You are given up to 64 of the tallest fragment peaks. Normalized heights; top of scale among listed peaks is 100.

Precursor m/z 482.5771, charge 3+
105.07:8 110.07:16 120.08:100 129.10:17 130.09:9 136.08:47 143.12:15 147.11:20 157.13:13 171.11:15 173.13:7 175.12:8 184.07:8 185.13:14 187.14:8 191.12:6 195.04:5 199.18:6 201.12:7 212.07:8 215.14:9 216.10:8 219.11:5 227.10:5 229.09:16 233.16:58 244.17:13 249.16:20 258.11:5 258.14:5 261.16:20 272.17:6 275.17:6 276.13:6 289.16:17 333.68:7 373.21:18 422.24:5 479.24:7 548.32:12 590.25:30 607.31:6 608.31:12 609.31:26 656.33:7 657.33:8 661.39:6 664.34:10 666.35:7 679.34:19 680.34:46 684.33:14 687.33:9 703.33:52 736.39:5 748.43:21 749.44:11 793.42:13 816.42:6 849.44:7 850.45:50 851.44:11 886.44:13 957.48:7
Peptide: NNIFATQFHPEK - 0.99
Mods: none
Elemental formula: C66H96N18O19
Bond coverage: 7 of 11
What each peak is: y1 at 147.11, y3 at 373.21, y5 at 657.33, y7 at 886.44, y8 at 957.48, y8(2+) at 479.24, y11(2+) at 666.35, b2 at 229.09, y1-18 at 129.10, y1-17 at 130.09, y2-18 at 258.14, b2-17 at 212.07, H immonium at 110.07, F immonium at 120.08
Looks chimeric with: LGIAGEFQK [z=2] - b2 at 171.11, y2 at 275.17, y3 at 422.24, y6 at 679.34, b8 at 816.42, y8 at 849.44

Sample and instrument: Cleavage enzyme: trypsin. Fragmented by HCD.